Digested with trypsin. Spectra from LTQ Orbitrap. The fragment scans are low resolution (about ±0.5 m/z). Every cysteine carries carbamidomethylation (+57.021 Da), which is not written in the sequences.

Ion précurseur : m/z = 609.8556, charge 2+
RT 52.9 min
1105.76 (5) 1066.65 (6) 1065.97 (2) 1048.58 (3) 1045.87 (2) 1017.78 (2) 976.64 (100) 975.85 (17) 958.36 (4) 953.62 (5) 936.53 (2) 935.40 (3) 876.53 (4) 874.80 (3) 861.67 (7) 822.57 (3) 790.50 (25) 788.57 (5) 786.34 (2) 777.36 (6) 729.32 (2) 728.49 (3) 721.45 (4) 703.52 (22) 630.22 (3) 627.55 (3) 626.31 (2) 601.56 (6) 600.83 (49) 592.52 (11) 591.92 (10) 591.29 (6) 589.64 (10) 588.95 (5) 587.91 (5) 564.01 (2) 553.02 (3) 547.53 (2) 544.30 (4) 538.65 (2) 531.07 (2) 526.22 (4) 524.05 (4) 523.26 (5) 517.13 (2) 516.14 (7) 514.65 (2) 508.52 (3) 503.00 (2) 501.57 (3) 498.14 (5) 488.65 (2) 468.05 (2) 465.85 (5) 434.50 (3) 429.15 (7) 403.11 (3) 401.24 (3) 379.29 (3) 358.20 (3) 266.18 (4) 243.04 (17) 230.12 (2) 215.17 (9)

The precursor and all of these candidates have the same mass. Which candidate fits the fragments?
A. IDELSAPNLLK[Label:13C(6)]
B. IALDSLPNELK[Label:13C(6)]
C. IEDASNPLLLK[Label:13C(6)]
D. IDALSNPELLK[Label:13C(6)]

Option C, IEDASNPLLLK[Label:13C(6)]. b and y ions with a match: 8 for A, 5 for B, 17 for C and 7 for D.

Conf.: 99%
Fragment annotation: 215.17 [a2+], 243.04 [b2+], 266.18 [y2+], 358.20 [b3+], 379.29 [y3+], 401.24 [a4+], 429.15 [b4+], 516.14 [b5+], 517.13 [b5+ M+1], 589.64 [y5+], 600.83 [prec-H2O++], 630.22 [b6+], 703.52 [y6+], 790.50 [y7+], 822.57 [b8-H2O+], 861.67 [y8+], 953.62 [b9+], 976.64 [y9+], 1048.58 [b10-H2O+], 1066.65 [b10+], 1105.76 [y10+]